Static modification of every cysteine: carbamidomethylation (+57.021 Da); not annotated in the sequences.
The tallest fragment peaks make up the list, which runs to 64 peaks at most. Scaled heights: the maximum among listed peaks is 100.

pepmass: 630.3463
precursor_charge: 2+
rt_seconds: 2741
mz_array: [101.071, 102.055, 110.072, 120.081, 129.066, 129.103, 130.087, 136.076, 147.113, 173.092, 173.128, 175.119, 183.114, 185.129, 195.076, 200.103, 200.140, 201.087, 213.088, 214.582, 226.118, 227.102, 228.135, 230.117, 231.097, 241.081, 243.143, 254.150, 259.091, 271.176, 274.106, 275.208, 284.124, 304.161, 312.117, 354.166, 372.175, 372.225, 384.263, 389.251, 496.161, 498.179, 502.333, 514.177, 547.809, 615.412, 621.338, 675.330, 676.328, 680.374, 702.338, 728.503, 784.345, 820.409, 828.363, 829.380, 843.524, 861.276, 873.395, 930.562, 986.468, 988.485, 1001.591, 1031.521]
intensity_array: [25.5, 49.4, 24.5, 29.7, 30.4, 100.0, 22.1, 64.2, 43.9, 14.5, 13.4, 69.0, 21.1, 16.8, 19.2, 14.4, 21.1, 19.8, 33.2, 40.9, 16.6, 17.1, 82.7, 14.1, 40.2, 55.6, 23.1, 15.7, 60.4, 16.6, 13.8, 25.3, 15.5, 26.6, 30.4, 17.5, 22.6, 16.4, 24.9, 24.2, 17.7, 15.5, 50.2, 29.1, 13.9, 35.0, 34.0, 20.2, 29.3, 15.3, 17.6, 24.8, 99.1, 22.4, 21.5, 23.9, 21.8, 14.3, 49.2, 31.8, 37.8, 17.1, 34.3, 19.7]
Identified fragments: 129.103 = y1-H2O | 259.091 = b2 | 241.081 = b2-H2O | 502.333 = y4 | 102.055 = a1 | 147.113 = y1 | 231.097 = a2 | 615.412 = y5 | 1001.591 = y9 | 621.338 = precursor-H2O(2+) | 930.562 = y8 | 312.117 = b3-H2O | 514.177 = b5-H2O | 275.208 = y2 | 728.503 = y6 | 389.251 = y3 | 130.087 = y1-NH3 | 843.524 = y7 | 372.225 = y3-NH3
What it could be:
* EEASDLLLNKK, probability 99%
Molecular formula: C54H94N14O20
Mass error: +0.9 ppm
Cleavages seen: 9 of 10
Protein match: Unconventional myosin-Ie (MYO1E, Q12965)

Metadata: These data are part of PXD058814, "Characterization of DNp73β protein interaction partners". The specimen is from Homo sapiens. Sample conditions: strain: Saos-2; material: cells; extract: co-immunoprecipitate. Enzyme used for proteolysis: trypsin. Acquisition details: instrument Q Exactive HF, fragmentation HCD.